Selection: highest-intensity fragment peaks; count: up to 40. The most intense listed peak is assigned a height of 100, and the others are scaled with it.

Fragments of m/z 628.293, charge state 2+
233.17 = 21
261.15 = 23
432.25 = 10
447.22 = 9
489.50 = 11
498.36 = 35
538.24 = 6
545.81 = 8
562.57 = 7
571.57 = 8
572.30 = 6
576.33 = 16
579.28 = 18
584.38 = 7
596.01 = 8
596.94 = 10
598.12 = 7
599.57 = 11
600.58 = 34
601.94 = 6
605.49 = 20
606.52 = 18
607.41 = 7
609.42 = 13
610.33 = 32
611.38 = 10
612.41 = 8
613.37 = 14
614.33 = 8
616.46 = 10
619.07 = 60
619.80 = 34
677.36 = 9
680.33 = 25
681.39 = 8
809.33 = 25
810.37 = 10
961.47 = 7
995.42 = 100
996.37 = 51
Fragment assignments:
233.17 → a2
261.15 → b2
432.25 → y3
447.22 → b3
498.36 → y7^2
545.81 → b8^2
576.33 → b4
579.28 → y4
619.07 → p-18^2
677.36 → b5
680.33 → y5
681.39 → y5 13C
809.33 → y6
810.37 → y6 13C
961.47 → b7
995.42 → y7
996.37 → y7 13C
Proposed sequence: LFWETFHEF
ID confidence: firm
Alternative assignments: -
Chemical formula: C64H78N12O15; Calculated monoisotopic mass: 1254.5710 Da; Share of listed intensity explained: 59%; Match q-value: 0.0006; Termini: one end was not made by the enzyme; Residues the ladder does not order: L1-F2

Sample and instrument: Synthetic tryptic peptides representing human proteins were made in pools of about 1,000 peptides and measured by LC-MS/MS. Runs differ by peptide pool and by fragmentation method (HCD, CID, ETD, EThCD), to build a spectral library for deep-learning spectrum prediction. Sample details: run type: standard; material: synthetic tryptic peptide pool. Instrument = Orbitrap Fusion ETD; fragmentation = CID. MS2 resolution: low (0.5 m/z tolerance). These are synthetic peptides, not a digest.